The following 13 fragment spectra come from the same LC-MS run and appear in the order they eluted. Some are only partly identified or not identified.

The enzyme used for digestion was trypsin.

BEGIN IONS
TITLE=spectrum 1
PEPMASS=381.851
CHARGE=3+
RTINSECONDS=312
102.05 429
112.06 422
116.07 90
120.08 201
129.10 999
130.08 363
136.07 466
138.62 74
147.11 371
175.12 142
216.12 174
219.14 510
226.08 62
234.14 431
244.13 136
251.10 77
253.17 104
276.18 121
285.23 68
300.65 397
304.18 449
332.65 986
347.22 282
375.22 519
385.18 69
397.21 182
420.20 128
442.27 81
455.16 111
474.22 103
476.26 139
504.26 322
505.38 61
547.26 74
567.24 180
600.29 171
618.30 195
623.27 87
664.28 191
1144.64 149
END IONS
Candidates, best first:
1. RFAENEYSK (99%)
Mods: none | Theoretical neutral mass: 1142.5356 Da
Ion assignments:
y1 147.11
y2 234.14
y3 397.21
b2 304.18
b3 375.22
b4 504.26
b5 618.30
y1-H2O 129.10
y5-NH3 623.27
b5-H2O 600.29
b5-H2O²⁺ 300.65
a2 276.18
a3 347.22
a4 476.26
imm E 102.05
imm F 120.08

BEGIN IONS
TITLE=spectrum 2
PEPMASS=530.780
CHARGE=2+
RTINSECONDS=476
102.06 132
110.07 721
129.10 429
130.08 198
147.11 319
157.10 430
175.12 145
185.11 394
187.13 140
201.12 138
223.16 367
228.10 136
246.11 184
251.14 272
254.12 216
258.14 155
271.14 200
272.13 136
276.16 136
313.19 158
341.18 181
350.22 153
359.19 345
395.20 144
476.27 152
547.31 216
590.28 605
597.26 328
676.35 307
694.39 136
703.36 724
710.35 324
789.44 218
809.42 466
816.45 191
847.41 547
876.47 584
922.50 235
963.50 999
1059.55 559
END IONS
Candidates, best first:
1. PSSLEATVEK (99%)
Mods: none | Theoretical neutral mass: 1059.5448 Da
Ion assignments:
y2 276.16
y4 476.27
y5 547.31
y6 676.35
y7 789.44
y8 876.47
y9 963.50
y2-H2O 258.14
a2 157.10
imm E 102.06

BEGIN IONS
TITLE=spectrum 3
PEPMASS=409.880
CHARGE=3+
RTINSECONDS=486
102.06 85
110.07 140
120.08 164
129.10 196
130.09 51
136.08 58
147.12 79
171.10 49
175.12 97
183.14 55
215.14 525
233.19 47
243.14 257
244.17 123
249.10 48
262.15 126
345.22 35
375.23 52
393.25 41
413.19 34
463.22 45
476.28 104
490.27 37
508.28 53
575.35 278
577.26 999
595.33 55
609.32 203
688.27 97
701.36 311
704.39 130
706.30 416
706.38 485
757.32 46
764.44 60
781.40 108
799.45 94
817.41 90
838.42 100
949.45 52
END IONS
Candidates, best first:
1. LFQHPNDSLR as its M+1 isotope (80%)
Ion assignments:
y1 175.12
y3 375.23
y4 490.27
y6 701.36
y7 838.42
y8-NH3 949.45
imm H 110.07
imm F 120.08

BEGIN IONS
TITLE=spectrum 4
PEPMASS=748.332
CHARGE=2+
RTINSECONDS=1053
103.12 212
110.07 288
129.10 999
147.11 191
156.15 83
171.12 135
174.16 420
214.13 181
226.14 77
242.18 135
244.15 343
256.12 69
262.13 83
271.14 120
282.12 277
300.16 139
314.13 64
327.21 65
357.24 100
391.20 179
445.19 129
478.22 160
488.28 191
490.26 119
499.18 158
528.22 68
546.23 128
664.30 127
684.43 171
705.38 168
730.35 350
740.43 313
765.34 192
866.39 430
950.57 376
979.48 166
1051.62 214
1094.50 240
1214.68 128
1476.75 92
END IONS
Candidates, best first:
1. EGSQDITTWSEDK (99%)
Mods: none | Theoretical neutral mass: 1494.6474 Da
Ion assignments:
y1 147.11
y4 478.22
y5 664.30
y6 765.34
y7 866.39
y8 979.48
y9 1094.50
y1-H2O 129.10
b5-H2O 499.18

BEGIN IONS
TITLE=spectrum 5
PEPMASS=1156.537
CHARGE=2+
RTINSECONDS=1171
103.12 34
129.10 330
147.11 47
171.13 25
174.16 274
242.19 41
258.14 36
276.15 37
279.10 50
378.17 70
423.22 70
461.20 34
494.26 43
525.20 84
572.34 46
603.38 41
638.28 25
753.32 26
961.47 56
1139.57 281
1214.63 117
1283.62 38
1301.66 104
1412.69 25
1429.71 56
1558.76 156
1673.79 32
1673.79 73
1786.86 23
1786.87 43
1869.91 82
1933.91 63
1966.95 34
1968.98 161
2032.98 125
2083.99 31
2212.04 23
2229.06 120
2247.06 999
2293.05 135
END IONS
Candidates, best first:
1. YDVM(+15.99)IDEQSPRPNQQAFEK as its M+1 isotope (99%)
Mods: oxidation on M4 | Theoretical neutral mass: 2310.0587 Da
Ion assignments:
y1 147.11
y2 276.15
y3 423.22
y4 494.26
y8 961.47
y10 1214.63
y11 1301.66
y12 1429.71
y13 1558.76
y14 1673.79
y15 1786.87
y16 1933.91
y17 2032.98
b2 279.10
b3 378.17
b4 525.20
b5 638.28
b6 753.32
y1-H2O 129.10
y2-H2O 258.14
y12-NH3 1412.69
y16-CH4SO 1869.91
y17-CH4SO 1968.98
y18-CH4SO 2083.99
b4-CH4SO 461.20

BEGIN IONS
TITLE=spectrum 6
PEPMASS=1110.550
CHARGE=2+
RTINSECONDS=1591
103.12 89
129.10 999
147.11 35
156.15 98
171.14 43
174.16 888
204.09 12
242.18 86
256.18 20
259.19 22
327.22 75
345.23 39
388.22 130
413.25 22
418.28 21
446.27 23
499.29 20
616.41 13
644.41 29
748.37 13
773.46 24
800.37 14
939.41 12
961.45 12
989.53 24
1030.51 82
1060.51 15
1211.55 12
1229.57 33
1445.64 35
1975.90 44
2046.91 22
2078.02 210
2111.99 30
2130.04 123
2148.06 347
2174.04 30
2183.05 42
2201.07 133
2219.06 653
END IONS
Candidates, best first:
1. KFGIVVETDYSSGSTTGTPGSK as its M+2 isotope (90%)
Mods: none | Theoretical neutral mass: 2217.0801 Da
Ion assignments:
y4 388.22
y13 1229.57
y15 1445.64
b4 446.27
b6 644.41
b7 773.46
b9 989.53
y1-H2O 129.10
y13-H2O 1211.55
a4 418.28
a6 616.41

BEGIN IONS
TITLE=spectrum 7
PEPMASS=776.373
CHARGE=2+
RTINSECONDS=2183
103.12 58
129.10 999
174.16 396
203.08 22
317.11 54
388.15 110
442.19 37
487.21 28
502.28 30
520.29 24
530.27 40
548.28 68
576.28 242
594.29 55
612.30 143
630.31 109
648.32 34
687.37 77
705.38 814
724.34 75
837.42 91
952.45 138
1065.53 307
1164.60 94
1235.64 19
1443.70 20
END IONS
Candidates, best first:
1. SDNAVLDINSSNFR (90%)
Mods: none | Theoretical neutral mass: 1550.7325 Da
Ion assignments:
y6 724.34
y7 837.42
y8 952.45
y9 1065.53
y10 1164.60
y11 1235.64
b3 317.11
b4 388.15
b5 487.21

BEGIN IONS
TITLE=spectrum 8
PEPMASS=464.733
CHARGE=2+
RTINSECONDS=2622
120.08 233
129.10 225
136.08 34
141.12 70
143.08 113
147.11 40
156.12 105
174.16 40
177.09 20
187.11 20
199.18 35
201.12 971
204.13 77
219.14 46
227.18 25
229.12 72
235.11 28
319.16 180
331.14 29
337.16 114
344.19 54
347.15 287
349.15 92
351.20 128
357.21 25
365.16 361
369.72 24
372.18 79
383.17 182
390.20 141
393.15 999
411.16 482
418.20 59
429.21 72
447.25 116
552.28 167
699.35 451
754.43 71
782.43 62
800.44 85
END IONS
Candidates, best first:
1. DIFSNFGK as its M+1 isotope (99%)
Mods: none | Theoretical neutral mass: 926.4498 Da
Ion assignments:
y1 147.11
y2 204.13
y3 351.20
y5 552.28
y6 699.35
b2 229.12
y1-H2O 129.10
y2-NH3 187.11
a2 201.12
int FSN-H2O 331.14
int FSN 349.15
imm F 120.08

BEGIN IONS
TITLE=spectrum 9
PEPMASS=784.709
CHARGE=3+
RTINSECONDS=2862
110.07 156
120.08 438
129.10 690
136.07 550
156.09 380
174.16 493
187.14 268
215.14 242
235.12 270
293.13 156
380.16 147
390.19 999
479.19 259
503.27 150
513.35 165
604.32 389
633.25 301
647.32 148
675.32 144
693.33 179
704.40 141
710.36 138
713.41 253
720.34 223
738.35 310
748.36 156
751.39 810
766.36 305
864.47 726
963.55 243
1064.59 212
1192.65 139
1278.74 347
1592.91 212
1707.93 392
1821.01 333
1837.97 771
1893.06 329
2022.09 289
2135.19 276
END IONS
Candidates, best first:
1. FSYETEGTSASGATVIFTLPHH (90%)
Mods: none | Theoretical neutral mass: 2351.1070 Da
Ion assignments:
y3 390.19
y4 503.27
y5 604.32
y6 751.39
y7 864.47
y8 963.55
y9 1064.59
y11 1192.65
b3-H2O 380.16
imm H 110.07
imm F 120.08
imm Y 136.07

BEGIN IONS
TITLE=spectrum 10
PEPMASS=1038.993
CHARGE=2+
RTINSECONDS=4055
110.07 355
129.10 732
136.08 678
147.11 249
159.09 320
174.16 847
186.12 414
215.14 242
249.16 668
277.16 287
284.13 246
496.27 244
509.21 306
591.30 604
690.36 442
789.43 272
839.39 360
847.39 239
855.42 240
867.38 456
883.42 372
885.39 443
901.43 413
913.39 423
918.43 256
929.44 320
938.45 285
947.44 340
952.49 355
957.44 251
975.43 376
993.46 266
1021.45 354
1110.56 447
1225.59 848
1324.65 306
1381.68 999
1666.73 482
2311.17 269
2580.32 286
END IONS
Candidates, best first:
1. YLCEWGVDSAYVVSELDK as its M+1 isotope (99%)
Mods: none | Theoretical neutral mass: 2074.9558 Da
Ion assignments:
y5 591.30
y6 690.36
y7 789.43
y8 952.49
y10 1110.56
y11 1225.59
y12 1324.65
y13 1381.68
b2 277.16
b4 509.21
a2 249.16
imm Y 136.08
imm W 159.09

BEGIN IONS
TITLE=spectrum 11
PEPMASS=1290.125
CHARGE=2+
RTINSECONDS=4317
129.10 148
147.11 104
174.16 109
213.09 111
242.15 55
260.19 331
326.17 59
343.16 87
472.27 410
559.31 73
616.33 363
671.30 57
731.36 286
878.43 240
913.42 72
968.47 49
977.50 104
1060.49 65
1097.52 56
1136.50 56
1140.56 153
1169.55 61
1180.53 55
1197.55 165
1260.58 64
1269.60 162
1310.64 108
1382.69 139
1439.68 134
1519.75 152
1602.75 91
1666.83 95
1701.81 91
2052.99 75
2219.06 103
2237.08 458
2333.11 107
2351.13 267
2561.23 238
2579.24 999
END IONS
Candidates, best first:
1. LDNPSGSLEFHLEYVFN(+0.98)GSPDIK (99%)
Mods: deamidation on N17 | Theoretical neutral mass: 2578.2227 Da
Ion assignments:
y1 147.11
y2 260.19
y4 472.27
y5 559.31
y6 616.33
y7 731.36
y8 878.43
y9 977.50
y10 1140.56
y11 1269.60
y12 1382.69
y13 1519.75
y14 1666.83
y18 2052.99
y20 2237.08
y21 2351.13
b3 343.16
b7 671.30
b9 913.42
b10 1060.49
b11 1197.55
b12 1310.64
b13 1439.68
b14 1602.75
b15 1701.81
y1-H2O 129.10
y20-H2O 2219.06
y21-H2O 2333.11
b11-NH3 1180.53
a11 1169.55
p 2579.24
int PD 213.09

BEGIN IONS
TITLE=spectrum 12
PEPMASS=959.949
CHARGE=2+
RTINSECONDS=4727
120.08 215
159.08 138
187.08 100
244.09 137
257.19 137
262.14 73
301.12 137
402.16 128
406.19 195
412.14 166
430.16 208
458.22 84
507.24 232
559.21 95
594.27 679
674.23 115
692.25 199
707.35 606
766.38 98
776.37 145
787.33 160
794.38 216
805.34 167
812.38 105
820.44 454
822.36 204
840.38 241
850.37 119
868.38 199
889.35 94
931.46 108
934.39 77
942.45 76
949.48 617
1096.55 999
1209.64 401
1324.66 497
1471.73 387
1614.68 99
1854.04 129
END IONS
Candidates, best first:
1. TGCGEFDLFEILSTGSDK (90%)
Mods: none | Theoretical neutral mass: 1917.8666 Da
Ion assignments:
y2 262.14
y4 406.19
y5 507.24
y6 594.27
y7 707.35
y8 820.44
y9 949.48
y10 1096.55
y11 1209.64
y12 1324.66
y13 1471.73
imm F 120.08

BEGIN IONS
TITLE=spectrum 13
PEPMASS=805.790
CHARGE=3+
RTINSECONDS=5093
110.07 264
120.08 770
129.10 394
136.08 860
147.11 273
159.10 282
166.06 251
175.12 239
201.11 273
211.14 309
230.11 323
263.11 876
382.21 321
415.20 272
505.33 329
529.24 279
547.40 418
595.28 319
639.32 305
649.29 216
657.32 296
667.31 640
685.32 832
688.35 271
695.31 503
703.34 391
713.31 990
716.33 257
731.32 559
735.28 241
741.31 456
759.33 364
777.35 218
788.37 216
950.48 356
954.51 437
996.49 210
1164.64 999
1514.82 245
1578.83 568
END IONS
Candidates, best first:
1. AAGISIPIIP(+15.99)GIMPITSYPAFIR as its M+1 isotope (45%)
2. AAGISIPIIPGIM(+15.99)PITSYPAFIR as its M+1 isotope (15%)
Ion assignments (top candidate):
y1 175.12
y8 954.51
y10 1164.64
y14 1578.83
b5-H2O 382.21
int P(+15.99)GIM 415.20
imm F 120.08
imm Y 136.08